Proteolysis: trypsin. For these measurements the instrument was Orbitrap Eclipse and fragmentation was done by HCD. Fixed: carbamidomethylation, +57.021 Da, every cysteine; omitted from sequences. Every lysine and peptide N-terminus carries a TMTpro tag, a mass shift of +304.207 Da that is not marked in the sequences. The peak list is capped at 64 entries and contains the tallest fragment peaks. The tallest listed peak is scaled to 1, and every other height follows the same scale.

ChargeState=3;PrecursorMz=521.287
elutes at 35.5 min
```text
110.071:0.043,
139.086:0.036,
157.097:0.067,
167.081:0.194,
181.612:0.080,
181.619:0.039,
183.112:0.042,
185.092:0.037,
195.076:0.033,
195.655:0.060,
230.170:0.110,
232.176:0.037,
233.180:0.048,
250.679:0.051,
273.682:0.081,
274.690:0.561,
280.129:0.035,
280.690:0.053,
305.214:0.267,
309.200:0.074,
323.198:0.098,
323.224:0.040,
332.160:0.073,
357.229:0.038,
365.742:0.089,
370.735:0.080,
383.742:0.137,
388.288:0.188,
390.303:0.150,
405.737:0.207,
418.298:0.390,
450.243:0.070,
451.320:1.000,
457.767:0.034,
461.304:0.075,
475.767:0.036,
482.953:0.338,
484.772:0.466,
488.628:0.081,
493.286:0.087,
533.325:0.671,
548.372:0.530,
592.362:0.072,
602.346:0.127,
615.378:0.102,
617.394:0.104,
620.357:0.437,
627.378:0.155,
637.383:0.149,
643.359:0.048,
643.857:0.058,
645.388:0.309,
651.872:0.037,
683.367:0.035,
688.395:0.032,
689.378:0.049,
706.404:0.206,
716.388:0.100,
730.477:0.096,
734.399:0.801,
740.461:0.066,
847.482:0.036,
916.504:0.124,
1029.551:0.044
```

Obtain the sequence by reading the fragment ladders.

The neutral mass calculated from the precursor m/z 521.287 and charge 3+ is 1560.839 Da.

For the b series, read from the N-terminus and start from a proton (1.007):
b1 418.298: +417.291 = L/I with the terminal +304.21
b2 533.325: +115.027 = D
b3 620.357: +87.032 = S
b4 734.399: +114.042 = N
b5 847.482: +113.083 = L/I
MH+ less water exceeds the last b ion by 696.35, corresponding to an unassigned stretch

Putting the steps together: LDSNL<gap 696.35>. This is not a full sequence. Mass does not tell L from I, so L stands for either.

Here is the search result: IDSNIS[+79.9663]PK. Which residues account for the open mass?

696.35 Da is S[+79.9663]PK[+304.2071], whose residues add up to 696.353.
The peptide's calculated mass is 1560.841 Da.

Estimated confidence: 99%
Annotation:
mz,ion
274.690,y2²⁺
305.214,whole tag
309.200,y3-H3PO4²⁺
365.742,y4-H3PO4²⁺
390.303,a1
418.298,b1
451.320,y1
488.628,precursor-H3PO4³⁺
533.325,b2
548.372,y2
592.362,a3
602.346,b3-H2O
617.394,y3-H3PO4
620.357,b3
706.404,a4
716.388,b4-H2O
730.477,y4-H3PO4
734.399,b4
847.482,b5
916.504,b6-H3PO4